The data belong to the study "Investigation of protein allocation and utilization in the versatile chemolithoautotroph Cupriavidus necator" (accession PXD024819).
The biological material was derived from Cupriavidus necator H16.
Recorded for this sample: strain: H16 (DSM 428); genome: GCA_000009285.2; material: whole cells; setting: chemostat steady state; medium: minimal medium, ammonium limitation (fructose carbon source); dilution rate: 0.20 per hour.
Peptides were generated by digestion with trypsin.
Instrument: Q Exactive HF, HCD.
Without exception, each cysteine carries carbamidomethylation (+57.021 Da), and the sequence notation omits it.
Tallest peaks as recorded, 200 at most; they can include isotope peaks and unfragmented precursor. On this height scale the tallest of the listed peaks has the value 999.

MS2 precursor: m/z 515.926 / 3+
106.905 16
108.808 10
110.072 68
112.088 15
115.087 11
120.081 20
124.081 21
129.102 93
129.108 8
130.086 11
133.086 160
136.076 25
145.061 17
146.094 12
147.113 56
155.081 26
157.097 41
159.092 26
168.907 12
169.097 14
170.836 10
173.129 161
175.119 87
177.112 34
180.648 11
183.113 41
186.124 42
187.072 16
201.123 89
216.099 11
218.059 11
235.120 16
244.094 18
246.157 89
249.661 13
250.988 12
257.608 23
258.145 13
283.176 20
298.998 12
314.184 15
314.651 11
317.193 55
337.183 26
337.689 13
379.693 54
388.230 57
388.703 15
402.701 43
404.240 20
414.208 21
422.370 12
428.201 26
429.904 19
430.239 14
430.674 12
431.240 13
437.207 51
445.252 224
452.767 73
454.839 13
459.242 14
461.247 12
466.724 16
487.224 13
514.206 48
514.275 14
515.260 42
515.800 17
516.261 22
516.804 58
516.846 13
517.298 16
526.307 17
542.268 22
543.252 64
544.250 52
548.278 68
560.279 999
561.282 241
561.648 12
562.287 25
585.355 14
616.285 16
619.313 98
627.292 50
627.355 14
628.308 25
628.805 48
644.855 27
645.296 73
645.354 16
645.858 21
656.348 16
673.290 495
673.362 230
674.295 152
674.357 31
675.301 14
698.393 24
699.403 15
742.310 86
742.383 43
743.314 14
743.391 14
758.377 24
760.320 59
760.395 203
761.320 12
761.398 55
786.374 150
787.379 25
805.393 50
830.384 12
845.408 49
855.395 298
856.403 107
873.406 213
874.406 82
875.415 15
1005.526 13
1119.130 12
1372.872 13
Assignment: GERGSGEISLN[Deamidated]GAAAR (prob. 99%)
Chemical formula: C61H104N22O25 | Monoisotopic mass: 1544.7543 Da | Share of listed intensity explained: 66% | Bond coverage: 11 of 15 | Protein: Aspartate 1-decarboxylase (panD, Q9ZHI5) | Location: 62-77 | Measured neutral mass: 1544.756 Da | Stretches of unproven order: G1-E2, R3-S5, G6-E7
Assigned peaks: y1 +R = 175.119; y2 +A = 246.157; y3 +A = 317.193; y4 +A = 388.230; y5 +G = 445.252; y6 +N[Deamidated] = 560.279; y7 +L = 673.362; y7^2 = 337.183; y8 +S = 760.395; b2 +GE = 187.072; b5 +RGS = 487.224; b7 +GE = 673.290; b8 +I = 786.374; b9 +S = 873.406; b9^2 = 437.207; y6-NH3 = 543.252; y8-H2O = 742.383; b9-H2O = 855.395; b9-H2O^2 = 428.201; a7 = 645.296; a8 = 758.377; a9 = 845.408; GS internal = 145.061; IS-CO internal = 173.129; IS-H2O internal = 183.113; IS internal = 201.123; N[Deamidated]GA internal = 244.094; imm R-NH3 = 112.088; y7^2 13C = 337.689; y6 13C = 561.282; y6 13C2 = 562.287; b7 13C = 674.295; b7 13C2 = 675.301; y8-H2O 13C = 743.391; y8 13C = 761.398; b8 13C = 787.379; b9-H2O 13C = 856.403; b9 13C = 874.406; b9 13C2 = 875.415